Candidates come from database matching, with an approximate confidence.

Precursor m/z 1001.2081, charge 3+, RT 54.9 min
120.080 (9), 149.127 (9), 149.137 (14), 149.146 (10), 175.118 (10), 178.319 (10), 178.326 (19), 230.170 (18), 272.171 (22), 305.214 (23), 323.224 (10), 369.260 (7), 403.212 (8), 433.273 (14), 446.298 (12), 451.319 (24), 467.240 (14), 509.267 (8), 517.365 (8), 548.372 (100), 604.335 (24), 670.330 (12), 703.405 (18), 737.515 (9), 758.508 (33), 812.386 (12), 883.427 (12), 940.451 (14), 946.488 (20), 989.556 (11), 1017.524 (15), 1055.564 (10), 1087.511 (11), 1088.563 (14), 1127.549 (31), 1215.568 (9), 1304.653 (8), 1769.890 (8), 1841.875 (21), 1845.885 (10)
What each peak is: 305.214 intact tag | 451.319 y1 | 548.372 y2 | 604.335 b3 | 703.405 b4 | 758.508 y4 | 946.488 b6 | 1017.524 b7 | 1088.563 b8
Proposed peptide: [TMTpro]-NANVQDAATNSAVLNENNVPLPK[TMTpro] [fairly high]
Calculated mass: 3000.6126 Da
Precursor error: -3.4 ppm
Matched intensity: 42%
Residues whose order the peaks leave open: N1-N3, Q5-D6, T9-V19, P20-L21
Likely also present: [TMTpro]-AC[Carbamidomethyl]EFAGFQC[Carbamidomethyl]QIQFGPHNEQK[TMTpro], charge 3, m/z 1002.16; its peaks: 812.386 b4 | 883.427 b5 | 940.451 b6 | 1087.511 b7 | 1215.568 b8

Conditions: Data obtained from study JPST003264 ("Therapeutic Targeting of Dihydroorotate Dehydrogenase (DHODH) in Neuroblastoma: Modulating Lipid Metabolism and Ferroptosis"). The sample material stems from Homo sapiens. Sample details: strain: SK-N-BE(2)C; material: cells; medium: DMEM with 10% fetal bovine serum; mixed conditions: Regorafenib vs DMSO vehicle, DHODH shRNA knockdown vs LacZ control; fraction: fraction 7. The protease here was trypsin. The fragmentation method was HCD, and the measurements were made on Orbitrap Fusion Lumos.